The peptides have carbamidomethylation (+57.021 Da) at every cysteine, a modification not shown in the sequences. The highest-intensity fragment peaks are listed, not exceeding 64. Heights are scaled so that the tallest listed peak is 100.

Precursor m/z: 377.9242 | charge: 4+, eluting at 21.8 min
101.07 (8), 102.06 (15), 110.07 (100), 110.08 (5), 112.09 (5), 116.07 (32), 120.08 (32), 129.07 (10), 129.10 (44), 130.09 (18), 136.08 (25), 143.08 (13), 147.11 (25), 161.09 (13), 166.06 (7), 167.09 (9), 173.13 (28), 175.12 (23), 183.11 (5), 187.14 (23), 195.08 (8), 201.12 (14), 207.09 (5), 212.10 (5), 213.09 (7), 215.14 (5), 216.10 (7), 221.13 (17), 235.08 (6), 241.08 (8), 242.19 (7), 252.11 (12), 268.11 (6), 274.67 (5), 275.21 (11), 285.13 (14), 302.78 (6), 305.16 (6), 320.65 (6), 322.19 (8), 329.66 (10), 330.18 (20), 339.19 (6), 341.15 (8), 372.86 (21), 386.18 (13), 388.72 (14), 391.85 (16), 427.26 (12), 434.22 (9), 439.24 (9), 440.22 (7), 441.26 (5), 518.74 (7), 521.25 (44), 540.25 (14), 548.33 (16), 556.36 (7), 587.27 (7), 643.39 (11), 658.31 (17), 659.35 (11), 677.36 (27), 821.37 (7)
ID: STFHNTYHSQMR (99%)
Chemical formula: C64H93N21O20S
Explained intensity: 36%
Bond coverage: 8 of 11
Precursor neutral mass: 1507.668 Da
Fragment annotation: 175.12 is y1 +R; 434.22 is y3 +QM; 521.25 is y4 +S; 658.31 is y5 +H; 329.66 is y5^2; 821.37 is y6 +Y; 518.74 is y8^2 +NT; 391.85 is y9^3 +H; 587.27 is b5; 320.65 is y5-18^2; 161.09 is a2; 101.07 is imm Q; 110.07 is imm H; 112.09 is imm R-17; 120.08 is imm F; 136.08 is imm Y

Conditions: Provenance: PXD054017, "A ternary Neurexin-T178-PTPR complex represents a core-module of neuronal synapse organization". Organisms in this study: Mus musculus and Rattus norvegicus. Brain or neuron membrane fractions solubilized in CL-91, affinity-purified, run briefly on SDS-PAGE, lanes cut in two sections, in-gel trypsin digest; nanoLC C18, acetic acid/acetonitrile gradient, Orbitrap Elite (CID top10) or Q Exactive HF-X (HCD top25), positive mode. The peptides result from digestion with trypsin. MS2 fragmentation method: HCD.